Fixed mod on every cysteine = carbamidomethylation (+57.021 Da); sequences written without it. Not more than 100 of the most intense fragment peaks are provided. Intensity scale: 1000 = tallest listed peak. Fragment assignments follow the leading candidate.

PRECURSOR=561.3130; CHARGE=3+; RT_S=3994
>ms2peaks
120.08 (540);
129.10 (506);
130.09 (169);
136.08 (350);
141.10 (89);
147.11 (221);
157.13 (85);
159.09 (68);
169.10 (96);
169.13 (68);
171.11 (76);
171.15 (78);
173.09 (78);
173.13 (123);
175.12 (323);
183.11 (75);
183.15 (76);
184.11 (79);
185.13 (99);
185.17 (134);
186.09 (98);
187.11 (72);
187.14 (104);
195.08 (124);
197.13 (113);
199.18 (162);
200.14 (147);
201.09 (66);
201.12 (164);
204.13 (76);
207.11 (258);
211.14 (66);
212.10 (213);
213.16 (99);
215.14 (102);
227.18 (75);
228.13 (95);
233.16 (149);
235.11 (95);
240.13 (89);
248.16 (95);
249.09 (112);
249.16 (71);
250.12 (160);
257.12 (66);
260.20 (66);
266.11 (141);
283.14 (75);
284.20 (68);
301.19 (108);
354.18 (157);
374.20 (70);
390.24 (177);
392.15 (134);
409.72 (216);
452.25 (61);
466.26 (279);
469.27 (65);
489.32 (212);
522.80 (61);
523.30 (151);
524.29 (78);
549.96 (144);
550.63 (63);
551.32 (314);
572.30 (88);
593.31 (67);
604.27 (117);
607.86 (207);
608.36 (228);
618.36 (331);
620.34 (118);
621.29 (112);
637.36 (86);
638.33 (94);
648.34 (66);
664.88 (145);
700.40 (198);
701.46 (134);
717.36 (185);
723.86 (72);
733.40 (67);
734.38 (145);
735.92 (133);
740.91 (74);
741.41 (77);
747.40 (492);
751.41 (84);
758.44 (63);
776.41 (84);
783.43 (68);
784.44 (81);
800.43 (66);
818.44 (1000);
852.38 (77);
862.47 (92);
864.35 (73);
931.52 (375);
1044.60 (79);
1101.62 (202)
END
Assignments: y1 175.12, y3 390.24, y4 489.32, y5 618.36, y6 747.40, y6 2+ 374.20, y7 818.44, y7 2+ 409.72, y8 931.52, y8 2+ 466.26, y9 1044.60, y9 2+ 522.80, y10 1101.62, y10 2+ 551.32, y11 2+ 607.86, y12 2+ 664.88, y13 2+ 700.40, y14 2+ 735.92, y15 2+ 784.44, y15 3+ 523.30, b2 212.10, b3 283.14, b4 354.18, b7 638.33, b8 751.41, y7-H2O 800.43, b2-NH3 195.08, b3-NH3 266.11, b7-NH3 621.29, b8-H2O 733.40, b8-NH3 734.38, a2 184.11, int. PA-CO 141.10, int. IA-CO 157.13, int. PA 169.10, int. LG 171.11, int. AE-CO 173.09, int. IA 185.13, int. AN 186.09, int. VS 187.11, int. LI-CO 199.18, int. NL-CO 200.14, int. AE 201.09, int. LI 227.18, int. NL 228.13, int. PAA 240.13, int. AAN 257.12, int. LGL 284.20, int. PAANLG 524.29, y11 2+ isotope 608.36
Interpretation: NPAANLGLIAEEVSKR (prob. 0.99)
Chemical formula: C72H124N22O24
Calculated mass: 1680.9159 Da
Share of listed intensity explained: 57%
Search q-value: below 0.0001
Species: Nasonia vitripennis
Neutral mass: 1680.917 Da
Residues the ladder does not order: S14-K15

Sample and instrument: The sample material stems from Nasonia vitripennis. The peptides come from proteins digested with trypsin. Source instrument: Q Exactive HF.